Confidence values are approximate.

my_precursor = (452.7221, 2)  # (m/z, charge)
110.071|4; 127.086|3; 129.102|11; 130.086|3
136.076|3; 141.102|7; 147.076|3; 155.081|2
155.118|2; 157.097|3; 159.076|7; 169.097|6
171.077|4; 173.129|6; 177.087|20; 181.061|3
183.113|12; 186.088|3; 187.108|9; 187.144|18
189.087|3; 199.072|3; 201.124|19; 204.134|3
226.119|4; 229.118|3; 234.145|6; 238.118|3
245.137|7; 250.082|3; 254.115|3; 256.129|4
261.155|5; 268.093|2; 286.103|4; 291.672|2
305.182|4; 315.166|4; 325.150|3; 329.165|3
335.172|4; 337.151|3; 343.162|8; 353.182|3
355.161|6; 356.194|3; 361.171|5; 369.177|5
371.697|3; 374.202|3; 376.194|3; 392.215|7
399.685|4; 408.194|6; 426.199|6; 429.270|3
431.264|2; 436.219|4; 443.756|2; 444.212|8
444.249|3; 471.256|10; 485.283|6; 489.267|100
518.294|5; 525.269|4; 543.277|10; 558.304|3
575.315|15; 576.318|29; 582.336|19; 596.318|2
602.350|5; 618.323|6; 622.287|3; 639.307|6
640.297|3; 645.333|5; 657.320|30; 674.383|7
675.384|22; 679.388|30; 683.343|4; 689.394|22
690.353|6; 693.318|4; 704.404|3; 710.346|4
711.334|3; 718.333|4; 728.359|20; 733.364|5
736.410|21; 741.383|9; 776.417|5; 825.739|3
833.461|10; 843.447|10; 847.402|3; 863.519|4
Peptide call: APSSTVNASA, firm, 99%
Chemical formula: C36H61N11O16; Calculated mass: 903.4298 Da; Explained intensity: 21%; Cleavages seen: 7 of 9; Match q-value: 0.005; Protein match: Ensconsin (MAP7, Q14244); Location: 456-465; Taxon: Homo sapiens; Measured neutral mass: 903.430 Da
Peaks accounted for:
657.320,b7
177.087,y2
728.359,b8
543.277,b6
444.212,b5
343.162,b4
141.102,a2
159.076,y2-H2O
639.307,b7-H2O
169.097,b2
426.199,b5-H2O
525.269,b6-H2O
256.129,b3
710.346,b8-H2O
315.166,a4
718.333,y8-H2O
640.297,b7-NH3
238.118,b3-H2O
711.334,b8-NH3
325.150,b4-H2O

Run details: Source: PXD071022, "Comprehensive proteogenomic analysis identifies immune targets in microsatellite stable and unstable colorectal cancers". Organism(s): Homo sapiens. Recorded for this sample: material: primary tumor tissue (colon); clinical group: colorectal adenocarcinoma; extract: HLA class I peptides (W6/32 immunoprecipitation). The analysis was done without digesting the sample with a protease. Instrument used: Orbitrap Ascend.